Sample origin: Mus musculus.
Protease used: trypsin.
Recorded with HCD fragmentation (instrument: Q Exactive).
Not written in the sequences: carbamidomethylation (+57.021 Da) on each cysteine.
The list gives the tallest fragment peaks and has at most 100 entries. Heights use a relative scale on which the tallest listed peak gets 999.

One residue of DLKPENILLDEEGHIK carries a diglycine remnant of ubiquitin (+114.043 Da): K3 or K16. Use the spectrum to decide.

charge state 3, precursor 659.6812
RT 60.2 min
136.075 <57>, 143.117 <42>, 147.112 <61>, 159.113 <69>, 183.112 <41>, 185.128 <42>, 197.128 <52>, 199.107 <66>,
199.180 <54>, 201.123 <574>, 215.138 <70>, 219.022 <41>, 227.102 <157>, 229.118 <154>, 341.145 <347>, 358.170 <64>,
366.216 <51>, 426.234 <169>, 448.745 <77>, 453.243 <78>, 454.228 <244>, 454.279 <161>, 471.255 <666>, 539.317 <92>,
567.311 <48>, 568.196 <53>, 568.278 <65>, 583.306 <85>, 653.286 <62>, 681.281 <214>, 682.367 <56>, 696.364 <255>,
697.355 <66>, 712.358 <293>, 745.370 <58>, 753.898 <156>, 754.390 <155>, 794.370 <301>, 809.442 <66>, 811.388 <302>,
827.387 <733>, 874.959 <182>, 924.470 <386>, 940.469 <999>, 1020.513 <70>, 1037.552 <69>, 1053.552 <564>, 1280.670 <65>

When tested against b3 at 471.255, y7 at 827.387 and y8 at 940.469, the placement at K3 holds and the placement at K16 does not. The site of modification is K3; the peptide is DLK[+114.0429]PENILLDEEGHIK.

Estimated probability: 99%
Matched peaks:
mz,ion
147.112,y1
199.107,internal PE-CO
201.123,a2
227.102,internal PE
229.118,b2
341.145,internal PEN
453.243,b3-H2O
454.228,b3-NH3
454.279,y4
471.255,b3
567.311,b9-NH3^2
696.364,y12-H2O^2
697.355,b5
712.358,y6
745.370,y13-NH3^2
753.898,y13^2
794.370,b6-NH3
811.388,b6
827.387,y7
874.959,y14^2
924.470,b7
940.469,y8
1037.552,b8
1053.552,y9
1280.670,y11